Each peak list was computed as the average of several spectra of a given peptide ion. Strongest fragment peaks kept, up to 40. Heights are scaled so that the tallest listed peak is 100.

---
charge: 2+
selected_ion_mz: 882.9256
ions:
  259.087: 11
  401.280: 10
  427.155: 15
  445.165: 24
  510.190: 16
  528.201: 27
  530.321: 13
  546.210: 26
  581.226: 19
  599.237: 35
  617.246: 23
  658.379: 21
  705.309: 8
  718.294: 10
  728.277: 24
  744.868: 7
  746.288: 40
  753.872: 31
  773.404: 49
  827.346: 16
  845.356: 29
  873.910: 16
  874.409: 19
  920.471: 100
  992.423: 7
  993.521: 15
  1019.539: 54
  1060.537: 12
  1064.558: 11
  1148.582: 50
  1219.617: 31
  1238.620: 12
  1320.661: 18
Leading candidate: EEWTAEVFDQELLR (99%)
Mods: none
Backbone bonds with an ion: 10 of 13
Fragment ions: 920.471 (y7); 1019.539 (y8); 1148.582 (y9); 773.404 (y6); 746.288 (b6); 599.237 (b5-H2O); 1219.617 (y10); 753.872 (y12(2+)); 845.356 (b7); 528.201 (b4-H2O); 546.210 (b4); 728.277 (b6-H2O); 445.165 (b3); 617.246 (b5); 658.379 (y5); 874.409 (parent-H2O(2+) 13C); 1320.661 (y11); 827.346 (b7-H2O); 873.910 (parent-H2O(2+)); 427.155 (b3-H2O); 530.321 (y4); 259.087 (b2); 401.280 (y3); 718.294 (a6); 992.423 (b8); 744.868 (y12-H2O(2+))

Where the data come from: Sample organism: Zea mays. The spectra were recorded with CID fragmentation.